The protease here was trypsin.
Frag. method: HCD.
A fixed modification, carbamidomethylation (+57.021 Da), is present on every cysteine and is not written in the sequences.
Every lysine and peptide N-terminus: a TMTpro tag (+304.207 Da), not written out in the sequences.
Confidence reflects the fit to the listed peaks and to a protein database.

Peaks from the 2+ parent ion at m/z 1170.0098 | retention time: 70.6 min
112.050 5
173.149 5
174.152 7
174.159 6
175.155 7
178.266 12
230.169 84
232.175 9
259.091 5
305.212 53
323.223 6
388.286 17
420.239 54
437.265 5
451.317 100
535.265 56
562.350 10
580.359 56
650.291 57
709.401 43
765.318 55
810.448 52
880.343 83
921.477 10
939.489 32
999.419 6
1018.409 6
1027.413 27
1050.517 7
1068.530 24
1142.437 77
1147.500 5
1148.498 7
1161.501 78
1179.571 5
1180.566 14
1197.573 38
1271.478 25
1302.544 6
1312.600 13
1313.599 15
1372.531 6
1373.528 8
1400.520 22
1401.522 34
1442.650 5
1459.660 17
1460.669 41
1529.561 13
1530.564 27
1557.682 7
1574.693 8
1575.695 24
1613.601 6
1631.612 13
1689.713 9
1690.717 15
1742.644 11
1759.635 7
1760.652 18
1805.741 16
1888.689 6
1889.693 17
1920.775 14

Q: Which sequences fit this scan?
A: DDDDDFDEEETEEK, 99%

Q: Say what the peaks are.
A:
- y1, 451.317
- b5, 880.343
- precursor-NH3²⁺, 1161.501
- b7, 1142.437
- b3, 650.291
- b2, 535.265
- y2, 580.359
- b4, 765.318
- b1, 420.239
- whole tag, 305.212
- y4, 810.448
- y3, 709.401
- y7, 1197.573
- b9+i, 1401.522
- y5, 939.489
- b6, 1027.413
- b8, 1271.478
- y6, 1068.530
- b9, 1400.520
- y9, 1459.660
- y11+i, 1690.717
- y8+i, 1313.599
- b10, 1529.561
- y8, 1312.600
- y5-H2O, 921.477
- y2-H2O, 562.350
- y11, 1689.713
- y10, 1574.693
- a9+i, 1373.528
- y6-H2O, 1050.517
- b13, 1888.689
- a6, 999.419
- a9, 1372.531
- y7-H2O, 1179.571
- y9-NH3, 1442.650
- EE internal, 259.091

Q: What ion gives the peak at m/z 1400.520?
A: mz=1400.520; ion=b9; description=the first 9 residues (DDDDDFDEE), charge 1+

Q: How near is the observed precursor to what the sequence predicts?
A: The expected m/z is 1170.0125, making the error -2.3 ppm.

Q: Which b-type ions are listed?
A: b1, b2, b3, b4, b5, b6, b7, b8, b9, b10 and b13.